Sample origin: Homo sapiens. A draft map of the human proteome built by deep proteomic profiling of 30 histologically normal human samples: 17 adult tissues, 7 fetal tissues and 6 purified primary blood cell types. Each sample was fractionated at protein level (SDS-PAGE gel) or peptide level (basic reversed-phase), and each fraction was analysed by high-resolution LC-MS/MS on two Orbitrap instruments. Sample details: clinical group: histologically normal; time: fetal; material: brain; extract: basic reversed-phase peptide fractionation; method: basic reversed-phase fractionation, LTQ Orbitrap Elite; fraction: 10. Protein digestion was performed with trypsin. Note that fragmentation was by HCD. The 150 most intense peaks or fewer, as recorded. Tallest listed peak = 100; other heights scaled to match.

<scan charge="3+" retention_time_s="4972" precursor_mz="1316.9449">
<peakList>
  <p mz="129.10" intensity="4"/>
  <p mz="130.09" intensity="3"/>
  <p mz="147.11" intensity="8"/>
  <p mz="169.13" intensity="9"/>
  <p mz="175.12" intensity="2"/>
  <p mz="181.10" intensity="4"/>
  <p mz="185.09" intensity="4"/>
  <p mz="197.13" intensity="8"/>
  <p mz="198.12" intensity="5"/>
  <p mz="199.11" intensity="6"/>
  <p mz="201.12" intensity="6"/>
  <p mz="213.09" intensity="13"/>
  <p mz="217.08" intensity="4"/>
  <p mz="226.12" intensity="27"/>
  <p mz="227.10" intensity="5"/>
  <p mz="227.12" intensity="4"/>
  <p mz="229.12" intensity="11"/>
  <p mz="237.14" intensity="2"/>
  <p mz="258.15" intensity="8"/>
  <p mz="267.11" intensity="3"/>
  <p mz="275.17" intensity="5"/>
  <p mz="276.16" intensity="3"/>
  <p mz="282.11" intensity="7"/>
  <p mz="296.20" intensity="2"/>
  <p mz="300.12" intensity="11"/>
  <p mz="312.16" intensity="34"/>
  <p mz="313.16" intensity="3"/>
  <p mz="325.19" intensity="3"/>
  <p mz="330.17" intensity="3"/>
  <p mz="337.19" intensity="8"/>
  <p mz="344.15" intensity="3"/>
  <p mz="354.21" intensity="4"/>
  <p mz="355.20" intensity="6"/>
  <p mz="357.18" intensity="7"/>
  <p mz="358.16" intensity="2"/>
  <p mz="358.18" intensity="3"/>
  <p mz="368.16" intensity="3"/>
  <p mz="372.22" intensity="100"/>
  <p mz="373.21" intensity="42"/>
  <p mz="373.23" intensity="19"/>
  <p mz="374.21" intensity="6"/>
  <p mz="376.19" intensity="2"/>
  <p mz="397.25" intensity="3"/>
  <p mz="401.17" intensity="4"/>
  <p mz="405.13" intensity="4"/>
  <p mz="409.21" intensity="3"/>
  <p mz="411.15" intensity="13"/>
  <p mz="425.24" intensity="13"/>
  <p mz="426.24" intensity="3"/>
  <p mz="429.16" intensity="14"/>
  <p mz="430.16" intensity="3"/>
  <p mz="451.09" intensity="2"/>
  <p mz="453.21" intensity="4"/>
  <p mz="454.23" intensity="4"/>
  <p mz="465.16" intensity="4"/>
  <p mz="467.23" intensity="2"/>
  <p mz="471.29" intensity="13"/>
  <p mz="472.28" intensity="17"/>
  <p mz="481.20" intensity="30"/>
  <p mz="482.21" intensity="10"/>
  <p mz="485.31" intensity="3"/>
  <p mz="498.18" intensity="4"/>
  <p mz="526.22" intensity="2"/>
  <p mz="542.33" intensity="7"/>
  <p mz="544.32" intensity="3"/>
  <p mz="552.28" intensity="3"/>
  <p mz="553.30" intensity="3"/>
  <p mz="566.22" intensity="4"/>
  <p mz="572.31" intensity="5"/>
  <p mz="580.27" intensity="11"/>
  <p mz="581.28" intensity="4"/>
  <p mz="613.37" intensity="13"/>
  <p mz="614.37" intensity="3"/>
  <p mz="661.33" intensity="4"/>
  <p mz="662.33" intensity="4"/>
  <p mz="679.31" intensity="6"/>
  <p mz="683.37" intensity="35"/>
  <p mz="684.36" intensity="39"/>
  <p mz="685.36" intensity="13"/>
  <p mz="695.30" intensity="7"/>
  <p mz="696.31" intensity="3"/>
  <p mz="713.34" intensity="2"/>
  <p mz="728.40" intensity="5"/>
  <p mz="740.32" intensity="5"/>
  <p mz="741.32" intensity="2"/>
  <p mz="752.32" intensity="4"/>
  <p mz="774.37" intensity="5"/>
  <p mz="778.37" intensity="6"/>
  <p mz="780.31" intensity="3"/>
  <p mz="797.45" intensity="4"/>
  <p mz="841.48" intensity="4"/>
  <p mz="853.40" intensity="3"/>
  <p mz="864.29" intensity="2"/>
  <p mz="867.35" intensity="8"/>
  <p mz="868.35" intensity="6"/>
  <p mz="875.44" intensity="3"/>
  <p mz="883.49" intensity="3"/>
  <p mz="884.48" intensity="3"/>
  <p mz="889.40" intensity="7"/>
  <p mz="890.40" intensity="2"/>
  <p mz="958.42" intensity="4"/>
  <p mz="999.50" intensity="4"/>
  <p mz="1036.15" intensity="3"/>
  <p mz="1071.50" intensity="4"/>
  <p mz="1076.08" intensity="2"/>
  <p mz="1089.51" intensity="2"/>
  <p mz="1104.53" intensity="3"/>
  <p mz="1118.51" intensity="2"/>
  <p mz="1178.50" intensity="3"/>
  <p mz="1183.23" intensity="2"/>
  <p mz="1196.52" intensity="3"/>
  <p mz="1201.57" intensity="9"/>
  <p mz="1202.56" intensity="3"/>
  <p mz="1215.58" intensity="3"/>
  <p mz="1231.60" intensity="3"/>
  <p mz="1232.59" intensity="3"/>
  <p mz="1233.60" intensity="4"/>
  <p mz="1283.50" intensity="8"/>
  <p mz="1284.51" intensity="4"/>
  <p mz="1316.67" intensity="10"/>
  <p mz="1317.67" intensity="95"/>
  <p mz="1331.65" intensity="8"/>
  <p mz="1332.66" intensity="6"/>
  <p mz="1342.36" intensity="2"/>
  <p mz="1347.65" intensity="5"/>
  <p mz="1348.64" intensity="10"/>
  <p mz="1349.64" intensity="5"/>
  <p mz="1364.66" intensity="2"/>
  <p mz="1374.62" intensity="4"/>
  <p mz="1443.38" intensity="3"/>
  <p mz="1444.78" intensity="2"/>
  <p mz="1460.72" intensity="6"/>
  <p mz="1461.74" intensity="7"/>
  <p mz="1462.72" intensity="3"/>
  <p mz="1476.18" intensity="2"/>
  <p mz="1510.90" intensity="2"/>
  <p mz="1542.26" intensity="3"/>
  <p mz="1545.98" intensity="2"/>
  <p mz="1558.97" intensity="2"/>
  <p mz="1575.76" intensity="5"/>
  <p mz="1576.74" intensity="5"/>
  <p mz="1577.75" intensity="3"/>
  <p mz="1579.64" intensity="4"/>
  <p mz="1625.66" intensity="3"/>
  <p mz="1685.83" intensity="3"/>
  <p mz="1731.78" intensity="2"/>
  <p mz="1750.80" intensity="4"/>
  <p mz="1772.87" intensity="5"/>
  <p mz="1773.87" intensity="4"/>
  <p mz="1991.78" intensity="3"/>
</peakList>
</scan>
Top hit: VEQPVPDHSELVEDSSPDSEPVDLFSDDSIPDVPQ[+0.9840]K
Estimated confidence: 0.99
Modified residues: deamidation on Q35
Precursor mass error: +4.3 ppm
Share of listed intensity explained: 35%
Bond coverage: 19 of 35
Protein match: Reticulon-4 (RTN4, Q9NQC3)
Residues: 724-759
Measured neutral mass: 3947.813 Da
Assigned peaks:
y1: 147.11
y2: 276.16
y3: 373.21
y4: 472.28
y6: 684.36
y7: 797.45
y8: 884.48
y9: 999.50
y11: 1201.57
y12: 1348.64
y13: 1461.74
y14: 1576.74
y16: 1772.87
b2: 229.12
b3: 357.18
b4: 454.23
b5: 553.30
b10: 1118.51
b11: 1231.60
b25 2+: 1374.62
y1-H2O: 129.10
y1-NH3: 130.09
y2-H2O: 258.15
y3-H2O: 355.20
b16-NH3: 1731.78
b22-NH3 2+: 1178.50
a2: 201.12
internal-SPD-H2O: 282.11
internal-SPD: 300.12
internal-VPD: 312.16
internal-QPV: 325.19
internal-SEL: 330.17
internal-VED: 344.15
internal-DLF: 376.19
internal-SDDS: 405.13
internal-PVPD: 409.21
internal-PVDL: 425.24
internal-PDSE: 429.16
internal-FSDD: 465.16
internal-HSEL: 467.23
internal-PDSEP: 526.22
internal-PDHSE: 566.22
internal-PVDLF: 572.31
internal-PDHSEL: 679.31
internal-VPD isotope: 313.16
b3 isotope: 358.18
y3 isotope: 374.21
internal-PVDL isotope: 426.24
internal-PDSE isotope: 430.16
y6 isotope: 685.36
y11 isotope: 1202.56
y12 isotope: 1349.64
y14 isotope: 1577.75
y16 isotope: 1773.87